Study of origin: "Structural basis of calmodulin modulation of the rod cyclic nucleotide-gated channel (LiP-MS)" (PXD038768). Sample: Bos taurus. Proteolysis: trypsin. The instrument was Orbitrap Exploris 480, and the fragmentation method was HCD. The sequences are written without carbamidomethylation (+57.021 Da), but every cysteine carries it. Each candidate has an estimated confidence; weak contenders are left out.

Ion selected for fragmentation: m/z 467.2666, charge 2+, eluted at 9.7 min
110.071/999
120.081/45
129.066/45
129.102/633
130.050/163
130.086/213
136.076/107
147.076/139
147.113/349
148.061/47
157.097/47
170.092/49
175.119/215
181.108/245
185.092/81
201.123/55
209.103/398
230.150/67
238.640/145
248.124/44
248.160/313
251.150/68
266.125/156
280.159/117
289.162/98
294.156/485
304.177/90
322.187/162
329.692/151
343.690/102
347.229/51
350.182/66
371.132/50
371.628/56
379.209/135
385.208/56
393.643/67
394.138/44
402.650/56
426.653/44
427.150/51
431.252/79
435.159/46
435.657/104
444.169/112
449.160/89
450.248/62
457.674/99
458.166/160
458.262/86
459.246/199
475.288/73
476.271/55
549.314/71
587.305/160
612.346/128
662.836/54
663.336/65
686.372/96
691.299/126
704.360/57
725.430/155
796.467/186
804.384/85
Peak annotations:
y1	147.113
y2	248.160
y3	347.229
y4	475.288
y5	612.346
y6	725.430
y7	796.467
b2	209.103
b3	322.187
b4	459.246
b5	587.305
b5(2+)	294.156
b6	686.372
b6(2+)	343.690
y1-H2O	129.102
y1-NH3	130.086
y2-H2O	230.150
b3-H2O	304.177
b7-H2O(2+)	385.208
a2	181.108
a4	431.252
prec-H2O(2+)	458.262
int. VT	201.123
int. IH	251.150
int. HQ	266.125
int. IHQ	379.209
int. AIHQ	450.248
immonium H	110.071
Ranking:
1. HAIHQVTK (confidence 99%)
Formula: C41H68N14O11
Monoisotopic mass: 932.5192 Da
Precursor mass error: -0.6 ppm
Bond coverage: 7 of 7
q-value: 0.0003
Protein match: Aspartate aminotransferase, mitochondrial (GOT2, P12344)
Organism: Bos taurus
Order taken from the database: none